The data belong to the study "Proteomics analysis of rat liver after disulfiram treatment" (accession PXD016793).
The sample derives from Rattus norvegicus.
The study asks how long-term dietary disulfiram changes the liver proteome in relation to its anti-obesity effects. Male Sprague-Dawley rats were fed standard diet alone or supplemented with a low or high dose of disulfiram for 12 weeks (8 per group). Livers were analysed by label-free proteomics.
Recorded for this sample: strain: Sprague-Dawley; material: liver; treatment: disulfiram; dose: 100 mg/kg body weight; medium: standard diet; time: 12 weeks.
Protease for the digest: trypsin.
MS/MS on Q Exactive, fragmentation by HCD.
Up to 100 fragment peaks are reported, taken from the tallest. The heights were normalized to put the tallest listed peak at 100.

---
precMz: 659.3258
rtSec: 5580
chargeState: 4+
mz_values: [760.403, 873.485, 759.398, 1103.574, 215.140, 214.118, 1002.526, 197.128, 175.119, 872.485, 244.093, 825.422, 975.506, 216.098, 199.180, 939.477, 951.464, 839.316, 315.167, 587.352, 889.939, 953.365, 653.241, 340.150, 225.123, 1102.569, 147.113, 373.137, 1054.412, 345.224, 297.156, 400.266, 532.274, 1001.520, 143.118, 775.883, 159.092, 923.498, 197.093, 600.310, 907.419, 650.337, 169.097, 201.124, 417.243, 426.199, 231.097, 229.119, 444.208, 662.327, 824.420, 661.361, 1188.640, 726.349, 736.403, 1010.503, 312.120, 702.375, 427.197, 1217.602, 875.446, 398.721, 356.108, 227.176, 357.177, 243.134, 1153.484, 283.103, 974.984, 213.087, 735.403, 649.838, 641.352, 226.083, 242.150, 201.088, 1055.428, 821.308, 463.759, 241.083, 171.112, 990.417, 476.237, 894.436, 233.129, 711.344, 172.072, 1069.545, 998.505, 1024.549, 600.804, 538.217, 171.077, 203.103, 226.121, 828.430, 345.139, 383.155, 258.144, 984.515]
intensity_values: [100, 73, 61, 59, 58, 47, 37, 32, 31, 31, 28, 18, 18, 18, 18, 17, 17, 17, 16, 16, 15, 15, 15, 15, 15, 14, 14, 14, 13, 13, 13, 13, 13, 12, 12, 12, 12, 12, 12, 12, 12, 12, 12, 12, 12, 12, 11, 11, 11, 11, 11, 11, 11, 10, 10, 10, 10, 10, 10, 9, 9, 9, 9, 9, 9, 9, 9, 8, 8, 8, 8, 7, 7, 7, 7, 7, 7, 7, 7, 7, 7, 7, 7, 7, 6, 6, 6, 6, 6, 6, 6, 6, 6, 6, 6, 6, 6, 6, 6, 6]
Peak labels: 175.12 is y1; 417.24 is y3; 532.27 is y4; 726.35 is y5; 951.46 is y7; 476.24 is y7++; 775.88 is y12++; 825.42 is y13++; 889.94 is y14++; 939.48 is y15++; 974.98 is y16++; 650.34 is y16+++; 1010.50 is y17++; 243.13 is b2; 1001.52 is y17-H2O++; 225.12 is b2-H2O; 340.15 is b3-H2O; 215.14 is a2
Top candidate: EIDQEAAVEVSQLRDPQH[Carbamidomethyl]DLER 90%
Calculated monoisotopic mass: 2633.2681 Da
Matched intensity: 20%
Backbone bonds with an ion: 12 of 21
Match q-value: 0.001
Protein: Cytochrome b-c1 complex subunit Rieske, mitochondrial (Uqcrfs1, P20788)
Position in protein: 183-204
Stretches of unproven order: E1-I2, D3-E5, S11-D15, P16-Q17, L20-E21